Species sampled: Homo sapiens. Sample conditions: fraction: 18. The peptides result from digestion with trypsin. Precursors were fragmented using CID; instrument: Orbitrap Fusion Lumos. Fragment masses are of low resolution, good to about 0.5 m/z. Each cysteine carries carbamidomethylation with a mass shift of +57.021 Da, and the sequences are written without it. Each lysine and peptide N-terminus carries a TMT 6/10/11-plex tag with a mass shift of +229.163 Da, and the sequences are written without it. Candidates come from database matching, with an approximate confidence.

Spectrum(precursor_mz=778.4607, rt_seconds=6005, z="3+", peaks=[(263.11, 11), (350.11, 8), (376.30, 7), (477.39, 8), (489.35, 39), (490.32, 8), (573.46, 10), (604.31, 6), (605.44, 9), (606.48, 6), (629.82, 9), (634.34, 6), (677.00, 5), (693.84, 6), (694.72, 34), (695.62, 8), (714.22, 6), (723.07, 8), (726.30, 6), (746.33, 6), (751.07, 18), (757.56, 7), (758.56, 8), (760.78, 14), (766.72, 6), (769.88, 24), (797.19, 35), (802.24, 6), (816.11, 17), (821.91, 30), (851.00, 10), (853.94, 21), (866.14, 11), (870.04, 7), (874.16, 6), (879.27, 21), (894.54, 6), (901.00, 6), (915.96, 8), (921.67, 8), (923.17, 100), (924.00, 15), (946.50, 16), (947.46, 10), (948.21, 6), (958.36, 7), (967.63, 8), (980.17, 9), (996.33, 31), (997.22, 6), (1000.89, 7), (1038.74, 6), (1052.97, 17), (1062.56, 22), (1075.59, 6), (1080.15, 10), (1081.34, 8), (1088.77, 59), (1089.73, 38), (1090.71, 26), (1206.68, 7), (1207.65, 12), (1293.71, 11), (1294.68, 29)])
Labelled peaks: y1 at 376.30; y2 at 489.35; y3 at 604.31; y7 at 946.50; y8 at 1075.59; y11^2 at 821.91; y12^2 at 851.00; y14^2 at 967.63; y15^2 at 996.33; b4 at 634.34; b7^2 at 573.46; b8^2 at 629.82; b9^2 at 694.72; b10^2 at 723.07; b12^2 at 816.11; b14^2 at 923.17; y2 iso1 at 490.32; y7 iso1 at 947.46
Top hit: IGFSGPKLEGGEVDLK
P(correct): 99%
Modifications: only the fixed ones
Molecular formula: C98[13C]12H180N21[15N]3O30
Calculated mass: 2332.3611 Da
Mass error: -0.3 ppm
Source protein: Neuroblast differentiation-associated protein AHNAK (AHNAK, Q09666)
Species: Homo sapiens
Residues the ladder does not order: F3-S4, P6-K7, G11-E12